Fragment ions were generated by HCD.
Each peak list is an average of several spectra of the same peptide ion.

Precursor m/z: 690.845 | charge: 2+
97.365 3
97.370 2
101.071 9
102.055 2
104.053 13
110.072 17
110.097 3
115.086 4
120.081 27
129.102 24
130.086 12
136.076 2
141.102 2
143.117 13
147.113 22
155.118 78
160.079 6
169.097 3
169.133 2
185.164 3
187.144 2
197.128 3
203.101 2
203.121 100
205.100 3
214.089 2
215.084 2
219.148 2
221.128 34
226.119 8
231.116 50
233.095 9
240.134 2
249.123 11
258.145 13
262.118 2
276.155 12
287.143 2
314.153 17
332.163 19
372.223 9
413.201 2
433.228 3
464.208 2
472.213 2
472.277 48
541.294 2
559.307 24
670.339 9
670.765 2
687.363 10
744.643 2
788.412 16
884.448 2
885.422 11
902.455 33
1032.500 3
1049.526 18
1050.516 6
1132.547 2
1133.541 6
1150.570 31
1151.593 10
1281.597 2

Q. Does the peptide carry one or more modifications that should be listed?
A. None to report.

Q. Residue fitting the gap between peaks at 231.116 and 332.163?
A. That is a gap of 101.047, so it matches threonine (T) (residue mass 101.048).

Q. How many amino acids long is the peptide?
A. 12 amino acid residues.

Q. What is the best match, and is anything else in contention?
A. VMTFNTQSPVEK
Confidence: 0.99
Could also be: n/a

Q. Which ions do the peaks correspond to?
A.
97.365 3 ?
97.370 2 ?
101.071 9 immonium Q
102.055 2 immonium E
104.053 13 immonium M
110.072 17 ?
110.097 3 ?
115.086 4 ?
120.081 27 immonium F
129.102 24 y(1)-H2O
130.086 12 y(1)-NH3
136.076 2 ?
141.102 2 ?
143.117 13 ?
147.113 22 y(1)
155.118 78 ?
160.079 6 ?
169.097 3 ?
169.133 2 internal PV-CO
185.164 3 ?
187.144 2 ?
197.128 3 internal PV
203.101 2 ?
203.121 100 a(2)
205.100 3 internal MT-CO
214.089 2 ?
215.084 2 internal MT-H2O
219.148 2 ?
221.128 34 internal TF-CO
226.119 8 ?
231.116 50 b(2)
233.095 9 internal MT
240.134 2 ?
249.123 11 internal TF
258.145 13 y(2)-H2O
262.118 2 internal FN
276.155 12 y(2)
287.143 2 ?
314.153 17 b(3)-H2O
332.163 19 b(3)
372.223 9 ?
413.201 2 internal SPVE
433.228 3 ?
464.208 2 internal TFNT
472.213 2 ?
472.277 48 y(4)
541.294 2 y(5)-H2O
559.307 24 y(5)
670.339 9 y(6)-NH3
670.765 2 ?
687.363 10 y(6)
744.643 2 ?
788.412 16 y(7)
884.448 2 y(8)-H2O
885.422 11 y(8)-NH3
902.455 33 y(8)
1032.500 3 y(9)-NH3
1049.526 18 y(9)
1050.516 6 y(9) iso1
1132.547 2 ?
1133.541 6 y(10)-NH3
1150.570 31 y(10)
1151.593 10 y(10) iso1
1281.597 2 ?